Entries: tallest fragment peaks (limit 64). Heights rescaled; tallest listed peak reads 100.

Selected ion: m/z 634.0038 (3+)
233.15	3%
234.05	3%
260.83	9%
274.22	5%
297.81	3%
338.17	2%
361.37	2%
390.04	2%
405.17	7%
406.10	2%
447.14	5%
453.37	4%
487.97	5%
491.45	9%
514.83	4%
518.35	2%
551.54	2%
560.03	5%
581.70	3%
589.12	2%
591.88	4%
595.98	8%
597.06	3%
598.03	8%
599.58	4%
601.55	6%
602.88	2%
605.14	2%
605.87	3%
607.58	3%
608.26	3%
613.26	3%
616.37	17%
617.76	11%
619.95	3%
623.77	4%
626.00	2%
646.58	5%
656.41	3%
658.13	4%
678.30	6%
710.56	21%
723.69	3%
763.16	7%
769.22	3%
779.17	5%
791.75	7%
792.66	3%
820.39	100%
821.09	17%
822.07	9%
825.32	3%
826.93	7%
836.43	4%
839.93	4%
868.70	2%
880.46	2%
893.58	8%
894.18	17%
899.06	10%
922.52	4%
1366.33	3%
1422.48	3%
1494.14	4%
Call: LFGYFGLDRIEIEEAK
Estimated probability: 99%
Intensity explained: 35%; Protein: Large ribosomal subunit assembly factor BipA (bipA, A0A2T5IRC9); Residues: 258-273; Organism: Trichococcus patagoniensis; Residues the ladder does not order: G3-Y4, F5-G6, L7-I10, I12-K16
Fragment ions: 608.26 y(10)^2+, 710.56 y(12)^2+, 820.39 y(14)^2+, 894.18 y(15)^2+, 591.88 b(10)^2+, 656.41 b(11)^2+, 233.15 a(2)

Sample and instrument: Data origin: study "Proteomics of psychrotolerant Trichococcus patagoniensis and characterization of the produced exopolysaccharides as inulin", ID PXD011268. Sample: Trichococcus patagoniensis. Experimental condition: strain: DSM 18806T; material: cells; treatment: growth at 30 °C; extract: French press lysate, in-gel tryptic digest; fraction: gel slice a. Proteolysis: trypsin. Instrument and fragmentation method: LTQ Orbitrap, CID. MS2 resolution: low (0.5 m/z tolerance).